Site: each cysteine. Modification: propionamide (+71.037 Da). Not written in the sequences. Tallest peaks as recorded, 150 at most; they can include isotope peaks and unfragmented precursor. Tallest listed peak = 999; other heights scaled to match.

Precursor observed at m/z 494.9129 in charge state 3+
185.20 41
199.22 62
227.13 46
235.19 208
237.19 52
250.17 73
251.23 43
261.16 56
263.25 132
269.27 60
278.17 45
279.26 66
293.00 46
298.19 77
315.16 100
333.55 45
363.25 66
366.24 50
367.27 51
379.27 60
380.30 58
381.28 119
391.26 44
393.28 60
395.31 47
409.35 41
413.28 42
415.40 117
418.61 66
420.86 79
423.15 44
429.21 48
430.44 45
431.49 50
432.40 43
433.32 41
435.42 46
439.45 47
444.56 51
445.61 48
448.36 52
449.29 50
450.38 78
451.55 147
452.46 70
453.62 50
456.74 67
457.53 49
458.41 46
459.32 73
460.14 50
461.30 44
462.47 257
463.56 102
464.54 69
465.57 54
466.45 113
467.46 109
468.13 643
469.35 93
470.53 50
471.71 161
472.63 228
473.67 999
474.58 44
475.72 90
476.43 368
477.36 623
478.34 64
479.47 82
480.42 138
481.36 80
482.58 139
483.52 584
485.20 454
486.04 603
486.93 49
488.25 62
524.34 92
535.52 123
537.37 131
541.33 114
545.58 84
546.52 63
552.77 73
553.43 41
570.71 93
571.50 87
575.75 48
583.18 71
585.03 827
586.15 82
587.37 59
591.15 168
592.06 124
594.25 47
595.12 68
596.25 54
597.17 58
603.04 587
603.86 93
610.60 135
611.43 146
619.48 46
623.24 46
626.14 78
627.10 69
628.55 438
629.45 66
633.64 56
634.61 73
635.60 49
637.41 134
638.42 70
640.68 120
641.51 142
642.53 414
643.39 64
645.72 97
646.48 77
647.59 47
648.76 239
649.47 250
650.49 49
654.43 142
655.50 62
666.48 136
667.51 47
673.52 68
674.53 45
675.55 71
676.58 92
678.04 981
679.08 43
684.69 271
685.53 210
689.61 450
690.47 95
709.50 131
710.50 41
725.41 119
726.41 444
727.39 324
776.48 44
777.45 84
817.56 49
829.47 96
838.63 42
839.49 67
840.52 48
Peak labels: 537.37 -> y4 | 666.48 -> y5 +E | 829.47 -> y6 +Y | 415.40 -> y6++ | 471.71 -> y7++ +I | 585.03 -> y9++ +PE | 642.53 -> y10++ +D | 678.04 -> y11++ +A | 315.16 -> b3 +KAD | 541.33 -> b5 +PE | 654.43 -> b6 +I | 473.67 -> b8++ +YE | 655.50 -> b6 isotope | 667.51 -> y5 isotope
Best hit: KADPEIYESM[Oxidation]KR - very strong
Mods: oxidation on M10 | Share of listed intensity explained: 22% | Organism: Clostridioides difficile | Observed mass: 1481.717 Da | Residues the ladder does not order: P4-E5, S9-R12

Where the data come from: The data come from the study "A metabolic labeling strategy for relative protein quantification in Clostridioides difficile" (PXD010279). Biological source: Clostridioides difficile 630. Recorded for this sample: strain: 630Δerm; material: cells; extract: cytosolic protein fraction; medium: brain heart infusion (BHI) complex medium; time: late exponential phase; internal standard: 15N-labelled cells grown on 15N-CDCM. Digestion was done with trypsin. Mass spectrometer: LTQ Orbitrap Velos. Fragmentation method: CID. Fragments were measured at unit resolution, so match them within 0.5 m/z.